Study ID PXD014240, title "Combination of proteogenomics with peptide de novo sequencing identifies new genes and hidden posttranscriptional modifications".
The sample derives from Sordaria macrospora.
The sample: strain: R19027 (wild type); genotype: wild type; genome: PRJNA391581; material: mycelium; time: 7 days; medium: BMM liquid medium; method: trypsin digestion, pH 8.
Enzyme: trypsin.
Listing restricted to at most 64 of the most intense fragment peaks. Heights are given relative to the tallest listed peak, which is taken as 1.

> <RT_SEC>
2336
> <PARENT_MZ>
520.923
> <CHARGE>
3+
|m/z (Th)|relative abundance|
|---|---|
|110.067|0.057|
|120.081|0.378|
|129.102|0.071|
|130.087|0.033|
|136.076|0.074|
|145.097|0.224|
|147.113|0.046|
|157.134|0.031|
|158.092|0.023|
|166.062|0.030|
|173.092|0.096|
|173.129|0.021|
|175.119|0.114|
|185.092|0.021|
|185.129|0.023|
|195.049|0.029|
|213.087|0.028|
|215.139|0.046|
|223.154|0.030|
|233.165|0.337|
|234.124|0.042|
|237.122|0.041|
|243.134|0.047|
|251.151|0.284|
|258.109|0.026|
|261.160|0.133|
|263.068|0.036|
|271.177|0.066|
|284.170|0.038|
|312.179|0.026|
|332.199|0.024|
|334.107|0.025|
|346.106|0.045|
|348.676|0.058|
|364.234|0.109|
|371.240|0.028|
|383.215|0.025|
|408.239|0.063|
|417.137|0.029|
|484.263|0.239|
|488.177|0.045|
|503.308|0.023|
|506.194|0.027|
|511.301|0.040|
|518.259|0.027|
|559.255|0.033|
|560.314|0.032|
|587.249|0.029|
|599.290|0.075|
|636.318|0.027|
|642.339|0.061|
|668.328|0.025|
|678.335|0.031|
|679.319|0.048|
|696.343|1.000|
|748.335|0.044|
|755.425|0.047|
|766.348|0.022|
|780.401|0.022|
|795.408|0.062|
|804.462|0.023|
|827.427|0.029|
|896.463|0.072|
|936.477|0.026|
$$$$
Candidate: FLAADM(+15.99)TVPDTAHR
How sure: 0.99
Molecular formula: C67H105N19O22S
Theoretical neutral mass: 1559.7402 Da
Precursor neutral mass: 1559.747 Da
Order taken from the database: F1-L2, A4-D5
Matched peaks: 120.08 = immonium F | 145.10 = internal TA-CO | 157.13 = internal LA-CO | 158.09 = y1-NH3 | 173.09 = internal TA | 175.12 = y1 | 185.09 = internal PD-CO | 185.13 = internal LA | 213.09 = internal PD | 233.17 = a2 | 234.12 = y4-NH3²⁺ | 258.11 = internal AAD | 261.16 = b2 | 263.07 = internal DM(+15.99) | 312.18 = y2 | 332.20 = b3 | 334.11 = internal ADM(+15.99) | 348.68 = y6²⁺ | 383.22 = y3 | 484.26 = y4 | 518.26 = b5 | 599.29 = y5 | 678.34 = y6-H2O | 679.32 = y6-NH3 | 696.34 = y6 | 748.34 = b7-H2O | 766.35 = b7 | 795.41 = y7 | 896.46 = y8